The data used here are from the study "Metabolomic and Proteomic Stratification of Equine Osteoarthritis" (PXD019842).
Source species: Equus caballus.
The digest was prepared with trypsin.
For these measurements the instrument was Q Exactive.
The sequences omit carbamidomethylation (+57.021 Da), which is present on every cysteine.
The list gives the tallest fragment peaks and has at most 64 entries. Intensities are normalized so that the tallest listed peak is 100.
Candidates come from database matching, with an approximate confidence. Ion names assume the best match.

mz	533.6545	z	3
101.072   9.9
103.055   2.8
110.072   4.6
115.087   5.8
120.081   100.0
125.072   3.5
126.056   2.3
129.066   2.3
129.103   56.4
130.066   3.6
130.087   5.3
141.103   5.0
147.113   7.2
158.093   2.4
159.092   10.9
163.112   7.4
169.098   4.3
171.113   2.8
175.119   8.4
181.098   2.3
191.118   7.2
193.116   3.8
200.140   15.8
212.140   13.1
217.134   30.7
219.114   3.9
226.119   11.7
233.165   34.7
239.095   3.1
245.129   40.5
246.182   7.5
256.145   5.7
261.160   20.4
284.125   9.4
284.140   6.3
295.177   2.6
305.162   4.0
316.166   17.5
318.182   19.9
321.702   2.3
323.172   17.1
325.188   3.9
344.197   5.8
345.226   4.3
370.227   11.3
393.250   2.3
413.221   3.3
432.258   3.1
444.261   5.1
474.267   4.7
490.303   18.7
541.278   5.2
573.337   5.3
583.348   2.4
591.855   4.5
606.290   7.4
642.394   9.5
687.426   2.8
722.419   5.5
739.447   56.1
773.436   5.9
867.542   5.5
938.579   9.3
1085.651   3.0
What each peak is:
| m/z | ion |
|---|---|
| 175.12 | y1 +R |
| 432.26 | y4 +GSL |
| 642.39 | y6 +PL |
| 321.70 | y6(2+) |
| 739.45 | y7 +P |
| 370.23 | y7(2+) |
| 867.54 | y8 +K |
| 938.58 | y9 +A |
| 1085.65 | y10 +F |
| 591.86 | y11(2+) +P |
| 261.16 | b2 +FL |
| 318.18 | b3 +G |
| 158.09 | y1-NH3 |
| 722.42 | y7-NH3 |
| 233.17 | a2 |
| 171.11 | internal-LG |
| 191.12 | internal-FA-CO |
| 200.14 | internal-AK |
| 217.13 | internal-PF-CO |
| 219.11 | internal-FA |
| 245.13 | internal-PF |
| 316.17 | internal-PFA |
| 344.20 | internal-VPF |
| 444.26 | internal-PFAK |
| 120.08 | F immonium |
Interpretation: FLGVPFAKPPLGSLR 98%
Modifications: none; Chemical formula: C78H123N19O17; Precursor error: +4.5 ppm; Bond coverage: 10 of 14; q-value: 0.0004; Residues whose order the peaks leave open: F1-L2, P10-L11, G12-L14